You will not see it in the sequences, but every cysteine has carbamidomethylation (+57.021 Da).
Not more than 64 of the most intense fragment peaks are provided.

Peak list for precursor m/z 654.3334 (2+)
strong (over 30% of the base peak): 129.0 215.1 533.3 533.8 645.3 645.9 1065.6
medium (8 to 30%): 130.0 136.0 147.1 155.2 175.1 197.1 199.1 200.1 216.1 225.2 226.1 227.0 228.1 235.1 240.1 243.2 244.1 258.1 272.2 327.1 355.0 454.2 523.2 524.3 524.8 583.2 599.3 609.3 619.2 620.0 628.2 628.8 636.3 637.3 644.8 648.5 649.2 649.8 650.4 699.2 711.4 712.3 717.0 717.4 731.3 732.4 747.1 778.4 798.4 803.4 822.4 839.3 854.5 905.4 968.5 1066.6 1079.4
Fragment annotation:
533.3: y9 2+
215.1: a2
129.0: y1-H2O
645.3: p-H2O 2+
1065.6: y9
147.1: y1
839.3: y7
243.2: b2
968.5: y8
454.2: y4
225.2: b2-H2O
822.4: y7-NH3
854.5: b7
583.2: y5
711.4: y6
Plausible peptides:
1) ELPEQQEGHLK 99%
Mass error: +0.4 ppm | Intensity explained: 38% | Bonds covered: 7 of 10 | Protein: Involucrin (IVL, P07476) | Location: 154-164 | Cleavage: one end was not made by the enzyme | Order not fixed by the main ion series: E1-L2, G8-L10

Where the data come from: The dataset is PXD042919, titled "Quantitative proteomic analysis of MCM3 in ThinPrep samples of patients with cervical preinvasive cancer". Organism(s): Homo sapiens. Experimental condition: material: cervical cytology cells (ThinPrep liquid-based sample); method: Orbitrap Fusion Lumos, DDA. Cleaved with trypsin. The fragment scans are low resolution (about ±0.5 m/z).